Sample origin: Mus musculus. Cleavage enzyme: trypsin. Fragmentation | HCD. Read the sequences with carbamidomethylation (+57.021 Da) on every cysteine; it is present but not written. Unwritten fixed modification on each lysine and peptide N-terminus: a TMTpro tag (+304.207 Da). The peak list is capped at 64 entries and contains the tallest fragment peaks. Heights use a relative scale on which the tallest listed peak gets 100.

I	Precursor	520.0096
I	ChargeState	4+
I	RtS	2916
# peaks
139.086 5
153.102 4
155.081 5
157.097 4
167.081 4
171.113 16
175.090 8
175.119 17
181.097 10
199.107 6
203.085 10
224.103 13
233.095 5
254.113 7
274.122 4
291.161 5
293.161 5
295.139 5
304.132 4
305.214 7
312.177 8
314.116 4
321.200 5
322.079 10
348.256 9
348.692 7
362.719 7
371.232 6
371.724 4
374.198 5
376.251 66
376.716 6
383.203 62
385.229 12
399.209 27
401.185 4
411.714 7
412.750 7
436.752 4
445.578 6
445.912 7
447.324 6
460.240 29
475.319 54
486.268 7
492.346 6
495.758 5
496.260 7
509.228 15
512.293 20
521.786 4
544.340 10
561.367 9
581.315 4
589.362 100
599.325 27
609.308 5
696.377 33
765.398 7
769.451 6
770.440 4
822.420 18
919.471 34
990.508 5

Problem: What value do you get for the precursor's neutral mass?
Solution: Neutral mass = 4 × (m/z − 1.00728) = 2076.009 Da.

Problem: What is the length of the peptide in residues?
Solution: Peptide length = 17 residues.

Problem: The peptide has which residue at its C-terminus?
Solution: R, arginine.

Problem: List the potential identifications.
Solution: AVNPTMAAPGS(ph)PSLSHR
Certainty: 99%

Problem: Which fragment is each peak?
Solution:
  589.362 b3
  376.251 b1
  383.203 y7-98(2+)
  475.319 b2
  919.471 y9-98
  696.377 y6
  460.240 y9-98(2+)
  399.209 y3
  599.325 y5
  512.293 y4
  822.420 y8-98
  175.119 y1
  171.113 internal-PT-28
  509.228 y9(2+)
  181.097 internal-PT-18
  322.079 internal-PGS(ph)
  203.085 internal-MA
  348.256 a1
  561.367 a3
  175.090 internal-MA-28
  312.177 y2
  411.714 y8-98(2+)
  348.692 y6(2+)
  765.398 y7-98
  305.214 intact tag
  769.451 b5-18
  447.324 a2
  199.107 internal-PT
  155.081 internal-PG
  990.508 y10-98
  291.161 y5-18(2+)
  495.758 y10-98(2+)
  233.095 internal-TM
  304.132 internal-TMA
  581.315 y5-18
  274.122 internal-MAA
  770.440 b5-17
  401.185 internal-PTMA

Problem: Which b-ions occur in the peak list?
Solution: b1, b2 and b3.